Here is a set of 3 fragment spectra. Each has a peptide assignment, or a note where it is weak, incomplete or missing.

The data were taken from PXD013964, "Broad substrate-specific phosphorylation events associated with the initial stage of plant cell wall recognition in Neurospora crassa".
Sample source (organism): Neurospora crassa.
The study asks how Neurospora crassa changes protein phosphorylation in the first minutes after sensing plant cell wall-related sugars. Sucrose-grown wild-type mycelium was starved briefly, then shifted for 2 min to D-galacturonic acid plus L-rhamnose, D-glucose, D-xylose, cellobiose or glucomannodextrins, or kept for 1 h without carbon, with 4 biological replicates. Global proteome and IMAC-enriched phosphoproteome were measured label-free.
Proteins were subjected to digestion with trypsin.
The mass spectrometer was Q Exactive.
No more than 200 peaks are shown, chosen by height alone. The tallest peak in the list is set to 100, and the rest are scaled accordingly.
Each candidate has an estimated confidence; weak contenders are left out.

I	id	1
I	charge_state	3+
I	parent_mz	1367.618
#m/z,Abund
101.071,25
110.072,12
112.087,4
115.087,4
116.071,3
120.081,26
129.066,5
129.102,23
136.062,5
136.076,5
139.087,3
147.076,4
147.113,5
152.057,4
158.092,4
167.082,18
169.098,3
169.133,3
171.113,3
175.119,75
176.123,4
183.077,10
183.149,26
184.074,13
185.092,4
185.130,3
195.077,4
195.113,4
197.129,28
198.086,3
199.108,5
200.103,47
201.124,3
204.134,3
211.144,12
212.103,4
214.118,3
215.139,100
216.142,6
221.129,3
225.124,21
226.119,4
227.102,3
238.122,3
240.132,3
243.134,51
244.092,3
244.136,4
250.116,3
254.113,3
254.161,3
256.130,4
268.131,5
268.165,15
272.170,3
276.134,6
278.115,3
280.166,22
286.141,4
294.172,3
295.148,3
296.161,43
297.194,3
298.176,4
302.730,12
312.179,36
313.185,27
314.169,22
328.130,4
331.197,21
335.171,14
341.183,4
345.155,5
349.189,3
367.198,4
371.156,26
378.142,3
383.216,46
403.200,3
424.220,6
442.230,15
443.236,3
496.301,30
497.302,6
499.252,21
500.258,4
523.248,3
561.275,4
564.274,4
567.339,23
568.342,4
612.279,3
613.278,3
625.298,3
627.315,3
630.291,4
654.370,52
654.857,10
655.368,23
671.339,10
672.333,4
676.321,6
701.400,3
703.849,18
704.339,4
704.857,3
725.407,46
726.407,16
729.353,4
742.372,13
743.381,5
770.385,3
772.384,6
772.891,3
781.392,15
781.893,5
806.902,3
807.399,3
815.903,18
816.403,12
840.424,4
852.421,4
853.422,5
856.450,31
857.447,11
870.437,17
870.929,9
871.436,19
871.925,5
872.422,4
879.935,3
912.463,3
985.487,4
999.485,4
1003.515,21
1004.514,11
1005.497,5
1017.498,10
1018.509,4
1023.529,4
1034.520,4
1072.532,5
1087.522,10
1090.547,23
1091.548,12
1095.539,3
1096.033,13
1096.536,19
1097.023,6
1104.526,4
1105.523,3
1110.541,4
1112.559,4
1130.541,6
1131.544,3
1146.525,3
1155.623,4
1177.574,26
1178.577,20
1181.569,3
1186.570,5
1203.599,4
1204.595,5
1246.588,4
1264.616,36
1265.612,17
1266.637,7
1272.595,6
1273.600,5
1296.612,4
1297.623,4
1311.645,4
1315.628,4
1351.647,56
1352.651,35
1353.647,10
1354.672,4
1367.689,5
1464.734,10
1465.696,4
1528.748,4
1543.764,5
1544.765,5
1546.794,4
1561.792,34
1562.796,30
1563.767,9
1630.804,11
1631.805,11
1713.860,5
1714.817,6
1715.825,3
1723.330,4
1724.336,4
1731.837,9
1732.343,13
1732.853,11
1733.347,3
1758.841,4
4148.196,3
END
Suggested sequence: EIAQPTGDKTAAQFSVS(ph)PSTFQS(ph)PISSSSFMASALAHR as its M+1 isotope (about even); alternatively EIAQPTGDKTAAQFS(ph)VSPSTFQS(ph)PISSSSFMASALAHR as its M+1 isotope (about even)
Organism: Neurospora crassa; Observed mass: 4099.832 Da (M+1 peak)
Interpreted peaks (first sequence): {"101.071": "Q immonium", "110.072": "H immonium", "112.087": "R-NH3 immonium", "120.081": "F immonium", "158.092": "y1-NH3", "167.082": "internal PS-H2O", "171.113": "internal PT-CO", "175.119": "y1", "176.123": "y1 13C", "183.149": "internal PI-CO", "185.092": "internal PS", "185.130": "internal IA", "199.108": "internal PT", "200.103": "internal AQ", "201.124": "internal IS", "211.144": "internal PI", "215.139": "a2", "216.142": "a2 13C", "225.124": "b2-H2O", "226.119": "internal QP", "243.134": "b2", "244.136": "b2 13C", "256.130": "internal PTG", "268.131": "internal PST-H2O", "276.134": "internal QF", "280.166": "internal PIS-H2O", "286.141": "internal PST", "295.148": "y2-NH3", "296.161": "b3-H2O", "298.176": "internal PIS", "312.179": "y2", "313.185": "internal IAQ", "314.169": "b3", "371.156": "internal PTGD", "378.142": "internal S(ph)PI", "383.216": "y3", "424.220": "b4-H2O", "442.230": "b4", "443.236": "b4 13C", "496.301": "y4", "497.302": "y4 13C", "499.252": "internal PTGDK", "500.258": "internal PTGDK 13C", "567.339": "y5", "568.342": "y5 13C", "654.370": "y6", "655.368": "y6 13C", "676.321": "y13(2+)", "725.407": "y7", "726.407": "y7 13C", "772.384": "y15-H2O(2+)", "772.891": "y15-H2O(2+) 13C", "781.392": "y15(2+)", "781.893": "y15(2+) 13C", "815.903": "y16-H3PO4(2+)", "816.403": "y16-H3PO4(2+) 13C", "856.450": "y8", "857.447": "y8 13C", "879.935": "y17-H3PO4(2+)", "1003.515": "y9", "1004.514": "y9 13C", "1072.532": "y10-H2O", "1090.547": "y10", "1091.548": "y10 13C", "1095.539": "b11-NH3", "1096.033": "y21-H3PO4(2+)", "1096.536": "y21-H3PO4(2+) 13C", "1112.559": "b11", "1177.574": "y11", "1178.577": "y11 13C", "1246.588": "y12-H2O", "1264.616": "y12", "1265.612": "y12 13C", "1272.595": "y24-H3PO4(2+)", "1311.645": "b13", "1351.647": "y13", "1352.651": "y13 13C", "1353.647": "y13 13C2", "1464.734": "y14", "1528.748": "b15-NH3", "1543.764": "y15-H2O", "1544.765": "y15-H2O 13C", "1561.792": "y15", "1562.796": "y15 13C", "1630.804": "y16-H3PO4", "1631.805": "y16-H3PO4 13C", "1713.860": "b17-H3PO4", "1758.841": "y17-H3PO4"}

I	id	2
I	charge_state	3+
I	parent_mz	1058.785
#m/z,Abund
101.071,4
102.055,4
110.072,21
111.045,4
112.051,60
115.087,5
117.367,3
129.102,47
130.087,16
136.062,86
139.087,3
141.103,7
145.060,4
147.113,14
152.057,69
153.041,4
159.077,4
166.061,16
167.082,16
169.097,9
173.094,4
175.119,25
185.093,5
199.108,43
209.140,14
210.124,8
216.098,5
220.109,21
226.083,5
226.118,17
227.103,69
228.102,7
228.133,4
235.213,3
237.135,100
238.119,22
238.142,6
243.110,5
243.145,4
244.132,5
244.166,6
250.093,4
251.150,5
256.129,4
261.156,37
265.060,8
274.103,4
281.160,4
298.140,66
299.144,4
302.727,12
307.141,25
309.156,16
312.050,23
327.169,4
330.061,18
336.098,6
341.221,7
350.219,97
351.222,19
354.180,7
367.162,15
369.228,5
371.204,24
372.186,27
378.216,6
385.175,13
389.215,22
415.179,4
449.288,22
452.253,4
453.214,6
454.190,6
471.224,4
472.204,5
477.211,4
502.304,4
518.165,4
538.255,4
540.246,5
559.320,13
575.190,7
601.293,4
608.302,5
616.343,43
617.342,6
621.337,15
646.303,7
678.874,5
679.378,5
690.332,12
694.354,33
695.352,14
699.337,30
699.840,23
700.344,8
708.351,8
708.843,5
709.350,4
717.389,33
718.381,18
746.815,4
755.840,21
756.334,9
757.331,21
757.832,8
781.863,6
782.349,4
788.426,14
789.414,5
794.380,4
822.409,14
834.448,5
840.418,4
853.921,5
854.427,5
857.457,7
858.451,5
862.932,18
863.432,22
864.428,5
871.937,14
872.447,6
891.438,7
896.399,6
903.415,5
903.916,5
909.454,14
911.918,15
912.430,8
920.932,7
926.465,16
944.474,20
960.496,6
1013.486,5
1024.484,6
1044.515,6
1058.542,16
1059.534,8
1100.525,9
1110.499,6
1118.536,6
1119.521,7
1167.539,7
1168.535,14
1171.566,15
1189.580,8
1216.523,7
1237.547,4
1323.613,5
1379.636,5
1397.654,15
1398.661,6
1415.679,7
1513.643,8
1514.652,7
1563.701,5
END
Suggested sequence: VHLVGDSNSNSGSAS(ph)PAPEASSSS(ph)ATGGIQNK as its M+1 isotope (about even); alternatively VHLVGDSNSNSGSAS(ph)PAPEASSS(ph)SATGGIQNK as its M+1 isotope (less likely); alternatively VHLVGDSNSNSGSAS(ph)PAPEAS(ph)SSSATGGIQNK as its M+1 isotope (less likely); alternatively VHLVGDSNSNSGS(ph)ASPAPEASSSS(ph)ATGGIQNK as its M+1 isotope (less likely)
Organism: Neurospora crassa; Observed mass: 3173.333 Da (M+1 peak)
Interpreted peaks (first sequence): {"101.071": "Q immonium", "102.055": "E immonium", "110.072": "H immonium", "129.102": "y1-H2O", "130.087": "y1-NH3", "147.113": "y1", "209.140": "a2", "216.098": "internal GSA", "228.133": "internal GGI", "237.135": "b2", "243.145": "y2-H2O", "244.132": "y2-NH3", "261.156": "y2", "298.140": "internal APE", "299.144": "internal APE 13C", "336.098": "internal AS(ph)P", "350.219": "b3", "351.222": "b3 13C", "371.204": "y3-H2O", "372.186": "y3-NH3", "385.175": "internal PEAS", "389.215": "y3", "449.288": "b4", "472.204": "internal PEASS", "502.304": "y4", "559.320": "y5", "616.343": "y6", "617.342": "y6 13C", "621.337": "b6", "717.389": "y7", "746.815": "b15(2+)", "757.331": "y15(2+)", "757.832": "y15(2+) 13C", "781.863": "b17-H3PO4(2+)", "788.426": "y8", "822.409": "b8", "891.438": "b9-H2O", "944.474": "y10-H3PO4", "1118.536": "y12-H3PO4", "1167.539": "b12", "1168.535": "b12 13C", "1189.580": "y13-H3PO4", "1216.523": "y12", "1237.547": "b13-NH3", "1415.679": "y15-H3PO4", "1513.643": "y15", "1514.652": "y15 13C"}

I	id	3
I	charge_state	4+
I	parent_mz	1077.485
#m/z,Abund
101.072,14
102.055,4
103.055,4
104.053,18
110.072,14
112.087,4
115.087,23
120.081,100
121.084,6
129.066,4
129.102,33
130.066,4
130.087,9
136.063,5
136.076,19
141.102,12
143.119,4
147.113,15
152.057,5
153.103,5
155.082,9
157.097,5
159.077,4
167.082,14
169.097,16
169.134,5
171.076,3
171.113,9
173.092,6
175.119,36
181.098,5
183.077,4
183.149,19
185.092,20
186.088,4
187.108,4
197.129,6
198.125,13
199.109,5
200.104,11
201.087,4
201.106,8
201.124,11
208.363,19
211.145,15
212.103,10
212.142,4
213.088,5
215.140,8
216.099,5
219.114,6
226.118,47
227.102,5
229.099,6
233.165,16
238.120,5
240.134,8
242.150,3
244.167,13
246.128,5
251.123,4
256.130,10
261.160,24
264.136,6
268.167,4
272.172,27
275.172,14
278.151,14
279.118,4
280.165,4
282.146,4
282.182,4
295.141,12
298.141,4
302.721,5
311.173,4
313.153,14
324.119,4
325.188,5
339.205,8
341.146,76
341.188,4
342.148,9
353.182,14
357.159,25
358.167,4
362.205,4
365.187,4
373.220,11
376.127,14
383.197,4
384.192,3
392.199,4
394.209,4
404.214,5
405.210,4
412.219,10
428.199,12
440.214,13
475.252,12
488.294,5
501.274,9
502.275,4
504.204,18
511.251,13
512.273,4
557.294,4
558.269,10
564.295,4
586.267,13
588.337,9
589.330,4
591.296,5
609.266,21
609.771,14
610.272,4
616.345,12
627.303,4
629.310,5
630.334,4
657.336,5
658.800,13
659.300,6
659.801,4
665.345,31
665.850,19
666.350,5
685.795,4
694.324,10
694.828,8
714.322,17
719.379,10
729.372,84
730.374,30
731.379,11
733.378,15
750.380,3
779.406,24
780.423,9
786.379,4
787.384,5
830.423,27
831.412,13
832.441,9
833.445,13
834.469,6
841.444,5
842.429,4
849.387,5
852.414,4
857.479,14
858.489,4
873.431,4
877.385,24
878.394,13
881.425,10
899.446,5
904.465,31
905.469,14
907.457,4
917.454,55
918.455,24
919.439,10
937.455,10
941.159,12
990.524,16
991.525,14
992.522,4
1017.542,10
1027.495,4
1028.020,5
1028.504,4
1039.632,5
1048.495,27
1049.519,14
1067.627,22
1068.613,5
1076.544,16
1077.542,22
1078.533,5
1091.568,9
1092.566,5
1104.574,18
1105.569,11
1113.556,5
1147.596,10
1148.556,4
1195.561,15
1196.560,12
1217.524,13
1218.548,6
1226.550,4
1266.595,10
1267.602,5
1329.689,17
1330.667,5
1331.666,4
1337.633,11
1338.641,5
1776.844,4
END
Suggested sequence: LFMAGAMTGMTNPMQAPPTPIQY(ph)PQDVAAFMSTPMQTPR as its M+1 isotope (less likely); alternatively LFMAGAMTGMTN(deam)PMQAPPT(ph)PIQYPQDVAAFMSTPMQTPR (less likely); alternatively LFMAGAMT(ph)GMTNPMQAPPTPIQYPQDVAAFMSTPMQTPR as its M+1 isotope (less likely); alternatively LFMAGAMTGMTNPMQAPPT(ph)PIQYPQDVAAFMSTPMQTPR as its M+1 isotope (less likely)
Observed mass: 4305.911 Da (M+1 peak)
Interpreted peaks (first sequence): {"101.072": "Q immonium", "104.053": "M immonium", "112.087": "R-NH3 immonium", "120.081": "F immonium", "121.084": "F immonium 13C", "136.076": "Y immonium", "175.119": "y1", "200.104": "internal AGA", "233.165": "a2", "242.150": "internal VAA", "261.160": "b2", "272.172": "y2", "295.141": "internal TNP-H2O", "313.153": "internal TNP", "339.205": "internal PIQ", "341.146": "internal PQD", "342.148": "internal PQD 13C", "357.159": "internal PMQ", "365.187": "y6(2+)", "373.220": "y3", "392.199": "b3", "394.209": "internal QAPP", "428.199": "internal PMQA", "440.214": "internal PQDV", "501.274": "y4", "502.275": "y4 13C", "511.251": "internal PQDVA", "591.296": "b6", "729.372": "y6", "730.374": "y6 13C", "731.379": "y6 13C2", "830.423": "y7", "899.446": "y8-H2O", "917.454": "y8", "918.455": "y8 13C", "1048.495": "y9", "1195.561": "y10", "1196.560": "y10 13C", "1266.595": "y11", "1267.602": "y11 13C", "1337.633": "y12", "1338.641": "y12 13C", "1776.844": "y16"}